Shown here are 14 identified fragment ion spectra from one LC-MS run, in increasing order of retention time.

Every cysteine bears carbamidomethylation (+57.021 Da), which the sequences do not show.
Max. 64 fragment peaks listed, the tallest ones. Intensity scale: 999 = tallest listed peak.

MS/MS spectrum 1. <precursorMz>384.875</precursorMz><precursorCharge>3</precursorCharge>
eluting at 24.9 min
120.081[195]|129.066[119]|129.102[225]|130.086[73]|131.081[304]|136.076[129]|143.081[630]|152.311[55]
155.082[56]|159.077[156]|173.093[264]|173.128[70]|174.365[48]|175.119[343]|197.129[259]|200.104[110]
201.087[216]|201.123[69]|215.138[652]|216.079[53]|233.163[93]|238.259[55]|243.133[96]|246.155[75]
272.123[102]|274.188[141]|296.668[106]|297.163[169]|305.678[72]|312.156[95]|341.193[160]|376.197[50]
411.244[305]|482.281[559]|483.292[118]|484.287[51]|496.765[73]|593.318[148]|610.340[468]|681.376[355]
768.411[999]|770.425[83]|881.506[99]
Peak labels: y1 (175.119), y2 (274.188), y3 (411.244), y4 (482.281), y5 (610.340), y5++ (305.678), y6 (681.376), y6++ (341.193), y7 (768.411), y8 (881.506), b2 (143.081), b3 (272.123), y5-NH3 (593.318), y5-NH3++ (297.163), y7-NH3++ (376.197), y9-H2O++ (496.765), internal SA-CO (131.081), internal SA (159.077), internal AE-CO (173.093), internal IS-CO (173.128), internal AQ (200.104), internal AE (201.087), internal IS (201.123), internal EI-CO (215.138), internal EI (243.133)
Match: AAEISAQAHVR
Reliability: confident
Molecular formula: C48H81N17O16; Calculated mass: 1151.6047 Da; Backbone bonds with an ion: 9 of 10; Taxon: Cupriavidus metallidurans

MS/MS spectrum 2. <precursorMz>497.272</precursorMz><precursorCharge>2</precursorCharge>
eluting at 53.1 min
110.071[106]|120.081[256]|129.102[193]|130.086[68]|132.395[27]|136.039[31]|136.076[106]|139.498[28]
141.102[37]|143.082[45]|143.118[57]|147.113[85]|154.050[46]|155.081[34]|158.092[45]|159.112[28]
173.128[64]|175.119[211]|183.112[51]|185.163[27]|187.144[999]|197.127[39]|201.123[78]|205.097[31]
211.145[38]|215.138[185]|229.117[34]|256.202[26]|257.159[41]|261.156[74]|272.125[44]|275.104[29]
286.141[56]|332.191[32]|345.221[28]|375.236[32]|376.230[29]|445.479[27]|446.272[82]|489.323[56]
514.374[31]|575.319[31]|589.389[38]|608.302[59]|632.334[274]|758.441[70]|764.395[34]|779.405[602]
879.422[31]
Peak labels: y1 (175.119), y3 (345.221), y4 (446.272), y5 (575.319), y6 (632.334), y7 (779.405), b2 (215.138), y1-NH3 (158.092), y2-NH3 (257.159), b2-H2O (197.127), a2 (187.144), internal FG (205.097), F immonium (120.081)
Match: TIFGETAVR
Reliability: confident
Molecular formula: C44H72N12O14; Calculated mass: 992.5291 Da; Backbone bonds with an ion: 6 of 8; Taxon: Cupriavidus metallidurans
Further peaks fit a co-eluting peptide: IDGVEFAGGK (2+, m/z 496.76): y1 (147.113), b2 (229.117), y3 (261.156), b3 (286.141), y4 (332.191), y6 (608.302), y8 (764.395), y9 (879.422)

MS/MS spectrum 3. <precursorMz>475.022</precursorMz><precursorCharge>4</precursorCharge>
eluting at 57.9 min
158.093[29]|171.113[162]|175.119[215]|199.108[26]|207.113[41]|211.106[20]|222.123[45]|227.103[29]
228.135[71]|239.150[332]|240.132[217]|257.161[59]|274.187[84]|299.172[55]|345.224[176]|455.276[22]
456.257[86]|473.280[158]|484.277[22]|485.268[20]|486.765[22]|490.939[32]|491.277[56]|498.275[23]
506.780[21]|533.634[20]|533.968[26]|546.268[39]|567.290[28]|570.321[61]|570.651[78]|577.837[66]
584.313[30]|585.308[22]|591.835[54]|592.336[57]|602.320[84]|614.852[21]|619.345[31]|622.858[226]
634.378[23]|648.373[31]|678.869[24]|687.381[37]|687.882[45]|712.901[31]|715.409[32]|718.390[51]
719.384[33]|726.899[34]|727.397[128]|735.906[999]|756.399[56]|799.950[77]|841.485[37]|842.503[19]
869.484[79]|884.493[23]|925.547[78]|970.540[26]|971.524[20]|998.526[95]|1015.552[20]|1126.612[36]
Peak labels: y1 (175.119), y2 (274.187), y3 (345.224), y4 (473.280), y5 (602.320), y6 (715.409), y8 (925.547), y10++ (622.858), y11++ (687.381), y12++ (735.906), y12+++ (490.939), y13++ (799.950), y13+++ (533.634), b2 (171.113), b3 (299.172), b8++ (486.765), b10++ (591.835), b11++ (648.373), b12++ (712.901), y1-NH3 (158.093), y2-NH3 (257.161), y4-NH3 (456.257), y5-H2O (584.313), y11-NH3++ (678.869), y12-H2O++ (726.899), y12-NH3++ (727.397), internal PE-CO (199.108), internal PE (227.103), internal VQ (228.135), internal LLEQ (484.277), internal PEYR (546.268), internal PEYRPL (756.399), y12+++ M+1 (491.277), y13+++ M+1 (533.968), b10++ M+1 (592.336), y11++ M+1 (687.882)
Match: AVQKPEYRPLLEQAVR
Reliability: confident
Molecular formula: C85H141N25O24; Calculated mass: 1896.0581 Da; Backbone bonds with an ion: 12 of 15; Taxon: Cupriavidus metallidurans

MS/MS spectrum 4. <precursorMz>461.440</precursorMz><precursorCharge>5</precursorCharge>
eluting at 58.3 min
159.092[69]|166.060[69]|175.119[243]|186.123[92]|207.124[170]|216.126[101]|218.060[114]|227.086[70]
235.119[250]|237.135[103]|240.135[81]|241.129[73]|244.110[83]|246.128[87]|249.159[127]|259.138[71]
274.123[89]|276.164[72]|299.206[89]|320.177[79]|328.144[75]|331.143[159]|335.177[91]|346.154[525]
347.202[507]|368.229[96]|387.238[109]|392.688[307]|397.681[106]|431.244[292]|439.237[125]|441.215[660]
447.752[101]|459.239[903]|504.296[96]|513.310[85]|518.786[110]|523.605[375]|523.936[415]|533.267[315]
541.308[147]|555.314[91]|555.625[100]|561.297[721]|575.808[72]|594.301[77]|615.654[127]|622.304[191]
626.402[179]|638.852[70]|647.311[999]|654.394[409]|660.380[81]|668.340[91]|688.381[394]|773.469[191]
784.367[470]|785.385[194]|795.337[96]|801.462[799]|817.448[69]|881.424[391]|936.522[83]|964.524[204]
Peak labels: y1 (175.119), y2 (276.164), y3 (347.202), y5 (533.267), y6 (647.311), y7 (784.367), y7++ (392.688), y8 (881.424), y8++ (441.215), y14+++ (523.605), y15+++ (561.297), y16+++ (615.654), b2 (186.123), b3 (346.154), b4 (459.239), b5 (622.304), y2-NH3 (259.138), b3-H2O (328.144), a4 (431.244), internal PH-CO (207.124), internal GC (218.060), internal PH (235.119), internal CL-CO (246.128), internal CL (274.123), internal GCL (331.143), y14+++ M+1 (523.936)
Match: KGCLYLTRPSVFPHNADATR
Reliability: confident
Molecular formula: C101H159N31O29S; Calculated mass: 2302.1641 Da; Backbone bonds with an ion: 12 of 19; Taxon: Cupriavidus metallidurans

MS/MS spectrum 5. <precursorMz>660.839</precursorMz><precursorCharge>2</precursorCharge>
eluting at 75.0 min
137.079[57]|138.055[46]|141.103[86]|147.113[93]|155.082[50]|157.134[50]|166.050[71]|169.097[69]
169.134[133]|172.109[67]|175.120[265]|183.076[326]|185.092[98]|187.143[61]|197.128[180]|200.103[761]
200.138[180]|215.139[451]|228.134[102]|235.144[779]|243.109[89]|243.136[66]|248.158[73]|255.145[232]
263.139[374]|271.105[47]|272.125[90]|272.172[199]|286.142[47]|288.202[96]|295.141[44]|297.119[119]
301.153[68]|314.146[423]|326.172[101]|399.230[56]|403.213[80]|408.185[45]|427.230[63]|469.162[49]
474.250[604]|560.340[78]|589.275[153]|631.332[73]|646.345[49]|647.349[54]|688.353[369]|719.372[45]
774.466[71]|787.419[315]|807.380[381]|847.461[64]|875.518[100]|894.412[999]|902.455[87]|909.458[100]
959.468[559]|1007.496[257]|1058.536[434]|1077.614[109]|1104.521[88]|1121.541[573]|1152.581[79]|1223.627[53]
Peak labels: y1 (175.120), y5 (631.332), y6 (688.353), y7 (787.419), y8 (902.455), y9 (959.468), y10 (1058.536), b2 (263.139), a2 (235.144), internal VGD (272.125)
Match: VYVGDVGGNVWR
Reliability: confident
Molecular formula: C60H89N17O17; Calculated mass: 1319.6622 Da; Backbone bonds with an ion: 7 of 11; Taxon: Cupriavidus metallidurans
Further peaks fit a co-eluting peptide: AQNLSFADAMPR (2+, m/z 660.82): b2 (200.103), y2 (272.172), b3 (314.146), y3 (403.213), b4 (427.230), y4 (474.250), y5 (589.275), y7 (807.380), y8 (894.412), y9 (1007.496), y10 (1121.541)

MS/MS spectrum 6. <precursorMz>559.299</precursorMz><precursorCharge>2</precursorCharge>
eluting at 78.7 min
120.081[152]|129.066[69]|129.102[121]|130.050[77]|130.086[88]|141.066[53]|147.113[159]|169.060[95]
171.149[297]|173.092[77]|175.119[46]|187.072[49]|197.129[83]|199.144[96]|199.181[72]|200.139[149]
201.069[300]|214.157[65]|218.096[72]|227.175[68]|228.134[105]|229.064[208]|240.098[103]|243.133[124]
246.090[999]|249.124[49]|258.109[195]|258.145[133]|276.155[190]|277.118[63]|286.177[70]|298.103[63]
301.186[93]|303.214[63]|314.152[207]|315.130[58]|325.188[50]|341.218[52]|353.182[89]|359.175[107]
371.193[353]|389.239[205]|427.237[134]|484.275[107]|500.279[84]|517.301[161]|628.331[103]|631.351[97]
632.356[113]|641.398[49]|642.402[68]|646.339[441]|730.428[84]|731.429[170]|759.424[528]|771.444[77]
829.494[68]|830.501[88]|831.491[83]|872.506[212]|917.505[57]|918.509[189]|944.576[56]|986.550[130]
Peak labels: y1 (147.113), y2 (276.155), y3 (389.239), y4 (517.301), y5 (646.339), y6 (759.424), y7 (872.506), y8 (986.550), b2 (246.090), b3 (359.175), y1-H2O (129.102), y1-NH3 (130.086), y2-H2O (258.145), y5-H2O (628.331), b2-NH3 (229.064), a2 (218.096), internal II-CO (199.181), internal NI-CO (200.139), internal II (227.175), internal NI (228.134), internal EQ-H2O (240.098), internal IE (243.133), internal EQ (258.109), internal NII (341.218), internal IEQ-H2O (353.182), internal IEQ (371.193), internal IIEQ (484.275)
Match: MNIIEQIEK
Reliability: confident
Molecular formula: C48H84N12O16S; Calculated mass: 1116.5849 Da; Backbone bonds with an ion: 8 of 8; Taxon: Cupriavidus metallidurans

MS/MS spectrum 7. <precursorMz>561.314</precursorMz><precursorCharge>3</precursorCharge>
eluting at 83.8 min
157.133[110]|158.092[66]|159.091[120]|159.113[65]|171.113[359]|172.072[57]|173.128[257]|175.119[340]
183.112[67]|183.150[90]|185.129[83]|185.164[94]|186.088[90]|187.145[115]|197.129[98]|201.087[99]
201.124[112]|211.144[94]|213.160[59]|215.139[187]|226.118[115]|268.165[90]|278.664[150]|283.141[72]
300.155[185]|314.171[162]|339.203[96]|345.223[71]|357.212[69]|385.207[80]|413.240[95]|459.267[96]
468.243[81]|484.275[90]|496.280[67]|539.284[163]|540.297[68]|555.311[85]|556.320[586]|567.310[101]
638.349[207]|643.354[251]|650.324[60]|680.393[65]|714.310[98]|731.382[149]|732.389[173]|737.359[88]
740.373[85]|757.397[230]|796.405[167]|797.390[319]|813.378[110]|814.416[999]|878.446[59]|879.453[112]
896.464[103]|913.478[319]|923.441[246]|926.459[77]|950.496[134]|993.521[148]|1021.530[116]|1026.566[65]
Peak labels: y1 (175.119), y3 (345.223), y4 (459.267), y5 (556.320), y5++ (278.664), y6 (643.354), y7 (757.397), y8 (814.416), y9 (913.478), y10 (1026.566), b2 (171.113), b3 (300.155), b4 (413.240), b5 (484.275), b6 (555.311), y1-NH3 (158.092), y7-NH3 (740.373), y8-H2O (796.405), y8-NH3 (797.390), y9-NH3 (896.464), b7-H2O (638.349), internal LA-CO (157.133), internal GN (172.072), internal LA (185.129), internal LV-CO (185.164), internal NA (186.088), internal TL-CO (187.145), internal TL-H2O (197.129), internal AE (201.087), internal LV (213.160), internal TL (215.139), internal PNA (283.141), internal AEL (314.171), internal LAAT (357.212), internal AELA (385.207)
Match: VAELAATLVGNSPNAVR
Reliability: confident
Molecular formula: C72H124N22O24; Calculated mass: 1680.9159 Da; Backbone bonds with an ion: 14 of 16; Taxon: Cupriavidus metallidurans

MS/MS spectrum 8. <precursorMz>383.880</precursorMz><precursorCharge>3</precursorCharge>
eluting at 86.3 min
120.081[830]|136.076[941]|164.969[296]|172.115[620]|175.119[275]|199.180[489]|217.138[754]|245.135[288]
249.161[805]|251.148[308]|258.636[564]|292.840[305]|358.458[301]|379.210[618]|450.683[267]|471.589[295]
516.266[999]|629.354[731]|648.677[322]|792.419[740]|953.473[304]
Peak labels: y1 (175.119), y3 (379.210), y4 (516.266), y4++ (258.636), y5 (629.354), y6 (792.419), b2 (245.135), a2 (217.138), F immonium (120.081), Y immonium (136.076)
Match: MLLYLHGFR
Reliability: confident
Molecular formula: C55H84N14O11S; Calculated mass: 1148.6165 Da; Backbone bonds with an ion: 6 of 8; Taxon: Cupriavidus metallidurans

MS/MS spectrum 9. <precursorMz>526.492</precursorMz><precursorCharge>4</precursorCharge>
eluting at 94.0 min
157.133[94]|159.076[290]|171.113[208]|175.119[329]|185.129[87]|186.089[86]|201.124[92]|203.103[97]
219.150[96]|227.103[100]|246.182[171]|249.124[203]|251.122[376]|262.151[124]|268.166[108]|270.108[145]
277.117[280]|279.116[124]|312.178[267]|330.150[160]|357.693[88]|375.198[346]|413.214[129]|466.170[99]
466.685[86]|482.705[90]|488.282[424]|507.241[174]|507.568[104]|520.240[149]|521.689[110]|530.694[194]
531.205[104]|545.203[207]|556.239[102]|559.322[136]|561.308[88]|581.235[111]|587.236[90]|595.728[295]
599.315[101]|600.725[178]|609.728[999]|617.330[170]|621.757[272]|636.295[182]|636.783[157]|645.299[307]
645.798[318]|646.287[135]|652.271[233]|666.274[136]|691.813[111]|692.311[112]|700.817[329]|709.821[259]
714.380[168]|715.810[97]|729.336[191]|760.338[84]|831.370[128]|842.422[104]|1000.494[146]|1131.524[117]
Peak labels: y1 (175.119), y3 (375.198), y4 (488.282), y5 (617.330), y6 (714.380), y6++ (357.693), b2 (279.116), b10++ (621.757), y5-H2O (599.315), a2 (251.122)
Match: MFVDSHCHIDFPELAER
Reliability: fairly confident
Molecular formula: C92H135N25O28S2; Calculated mass: 2101.9350 Da; Backbone bonds with an ion: 7 of 16; Taxon: Cupriavidus metallidurans

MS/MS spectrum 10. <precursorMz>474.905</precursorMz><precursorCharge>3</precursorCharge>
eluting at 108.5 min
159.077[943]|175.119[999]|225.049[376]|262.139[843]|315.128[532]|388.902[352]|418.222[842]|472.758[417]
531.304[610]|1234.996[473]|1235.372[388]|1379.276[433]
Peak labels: y1 (175.119), y3 (418.222), y4 (531.304), b3 (315.128), a2 (159.077)
Match: DAQIFDTTIGWR
Reliability: fairly confident
Molecular formula: C64H95N17O20; Calculated mass: 1421.6939 Da; Backbone bonds with an ion: 4 of 11; Taxon: Cupriavidus metallidurans

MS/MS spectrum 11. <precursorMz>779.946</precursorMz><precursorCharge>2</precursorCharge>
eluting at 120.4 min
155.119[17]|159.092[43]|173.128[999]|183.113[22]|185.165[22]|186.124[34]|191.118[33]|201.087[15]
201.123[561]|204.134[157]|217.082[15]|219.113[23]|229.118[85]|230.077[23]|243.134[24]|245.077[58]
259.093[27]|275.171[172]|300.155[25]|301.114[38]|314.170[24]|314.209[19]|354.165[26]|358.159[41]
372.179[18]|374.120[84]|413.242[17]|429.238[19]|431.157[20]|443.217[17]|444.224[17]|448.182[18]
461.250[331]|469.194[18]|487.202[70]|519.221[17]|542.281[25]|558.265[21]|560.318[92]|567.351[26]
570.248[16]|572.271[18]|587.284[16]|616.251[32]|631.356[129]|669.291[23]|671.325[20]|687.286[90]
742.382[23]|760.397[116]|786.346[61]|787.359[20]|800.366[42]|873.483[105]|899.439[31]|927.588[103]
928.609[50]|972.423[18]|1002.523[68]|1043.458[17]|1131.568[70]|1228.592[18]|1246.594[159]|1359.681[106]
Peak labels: y9 (927.588), b2 (219.113), b4 (448.182), b5 (519.221), b4-NH3 (431.157), a2 (191.118)
Match: AFNDALPLTGVVLTK
Reliability: fairly confident
Molecular formula: C72H119N17O21; Calculated mass: 1557.8766 Da; Backbone bonds with an ion: 4 of 14; Taxon: Cupriavidus metallidurans

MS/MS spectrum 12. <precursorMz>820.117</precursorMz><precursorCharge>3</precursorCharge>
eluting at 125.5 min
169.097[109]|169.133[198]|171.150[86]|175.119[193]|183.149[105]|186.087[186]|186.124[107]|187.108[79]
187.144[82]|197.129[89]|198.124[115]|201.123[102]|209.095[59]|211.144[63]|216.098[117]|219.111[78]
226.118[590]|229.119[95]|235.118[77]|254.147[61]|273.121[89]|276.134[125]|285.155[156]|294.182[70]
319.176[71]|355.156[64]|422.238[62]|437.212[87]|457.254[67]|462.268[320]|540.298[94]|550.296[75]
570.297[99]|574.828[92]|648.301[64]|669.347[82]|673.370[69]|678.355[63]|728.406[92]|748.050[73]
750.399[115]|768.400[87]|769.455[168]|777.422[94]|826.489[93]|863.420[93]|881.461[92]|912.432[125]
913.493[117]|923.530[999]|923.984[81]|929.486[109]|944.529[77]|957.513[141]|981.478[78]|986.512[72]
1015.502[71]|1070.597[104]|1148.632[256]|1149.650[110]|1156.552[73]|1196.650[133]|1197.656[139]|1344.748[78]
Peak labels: y7 (769.455), y8 (826.489), y9 (923.530), y9++ (462.268), y11 (1148.632), y11++ (574.828), y13 (1344.748), y21+++ (728.406), b2 (219.111), b3 (276.134), b10 (1015.502), internal GAP (226.118), internal PVP (294.182), internal PVPQ (422.238), internal PGPGQ (437.212), internal PLTID (540.298), internal PGPGQI (550.296), internal PLTIDE (669.347)
Match: AFGAPLTIDEVPVPQPGPGQIQVK
Reliability: fairly confident
Molecular formula: C113H180N28O33; Calculated mass: 2457.3268 Da; Backbone bonds with an ion: 8 of 23; Taxon: Cupriavidus metallidurans

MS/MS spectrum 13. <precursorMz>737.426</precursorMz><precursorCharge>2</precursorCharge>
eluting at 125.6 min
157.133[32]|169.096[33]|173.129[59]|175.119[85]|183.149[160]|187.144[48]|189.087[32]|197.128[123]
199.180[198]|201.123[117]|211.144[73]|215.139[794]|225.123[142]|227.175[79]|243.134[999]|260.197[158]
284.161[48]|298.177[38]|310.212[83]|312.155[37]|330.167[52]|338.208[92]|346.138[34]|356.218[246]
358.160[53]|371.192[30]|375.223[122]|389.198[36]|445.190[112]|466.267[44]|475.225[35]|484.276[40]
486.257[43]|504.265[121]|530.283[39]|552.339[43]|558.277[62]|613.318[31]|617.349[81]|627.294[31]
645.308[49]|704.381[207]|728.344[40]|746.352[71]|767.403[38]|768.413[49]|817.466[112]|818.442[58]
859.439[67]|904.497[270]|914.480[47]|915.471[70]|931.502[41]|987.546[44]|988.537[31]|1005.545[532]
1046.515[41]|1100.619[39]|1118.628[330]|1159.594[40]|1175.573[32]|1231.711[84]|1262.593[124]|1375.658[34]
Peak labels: y2 (260.197), y3 (375.223), y4 (504.265), y5 (617.349), y6 (704.381), y7 (817.466), y8 (904.497), y9 (1005.545), y10 (1118.628), y11 (1231.711), b2 (243.134), b3 (356.218), y4-H2O (486.257), y10-H2O (1100.619), b2-H2O (225.123), b3-H2O (338.208), b5-H2O (552.339), a2 (215.139), internal SL-CO (173.129), internal TS (189.087), internal LI-CO (199.180), internal SL (201.123), internal LI (227.175), internal SLE-H2O (312.155), internal SLE (330.167), internal LED (358.160), internal SLED (445.190)
Match: ELIITSLSLEDIK
Reliability: confident
Molecular formula: C66H116N14O23; Calculated mass: 1472.8338 Da; Backbone bonds with an ion: 10 of 12; Taxon: Cupriavidus metallidurans

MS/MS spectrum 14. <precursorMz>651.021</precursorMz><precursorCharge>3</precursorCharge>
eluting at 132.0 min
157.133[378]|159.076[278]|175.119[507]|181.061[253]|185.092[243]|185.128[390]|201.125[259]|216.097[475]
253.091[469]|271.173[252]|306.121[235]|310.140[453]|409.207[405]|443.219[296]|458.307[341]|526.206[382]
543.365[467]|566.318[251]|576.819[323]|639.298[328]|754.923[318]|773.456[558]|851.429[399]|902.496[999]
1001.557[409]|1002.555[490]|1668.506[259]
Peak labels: y1 (175.119), y5 (543.365), y7 (773.456), y8 (902.496), y9 (1001.557), y14++ (754.923), b2 (216.097), b5 (443.219), b9 (851.429), y2-NH3 (271.173), internal AI-CO (157.133), internal AI (185.128), internal PPD (310.140), internal PPDV (409.207), y9 M+1 (1002.555)
Match: SQGGLPPDVVVETEAAILR
Reliability: fairly confident
Molecular formula: C85H143N23O29; Calculated mass: 1950.0422 Da; Backbone bonds with an ion: 8 of 18; Taxon: Cupriavidus metallidurans

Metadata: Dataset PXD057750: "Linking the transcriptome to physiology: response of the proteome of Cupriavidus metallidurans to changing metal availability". The origin of the sample is Cupriavidus metallidurans CH34. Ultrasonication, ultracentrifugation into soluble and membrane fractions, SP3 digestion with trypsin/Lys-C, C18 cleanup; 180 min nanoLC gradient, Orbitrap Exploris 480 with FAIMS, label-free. Sample conditions: medium: Tris-buffered mineral salt medium with sodium gluconate. Protease for the digest: trypsin. MS/MS on Orbitrap Exploris 480, fragmentation by HCD.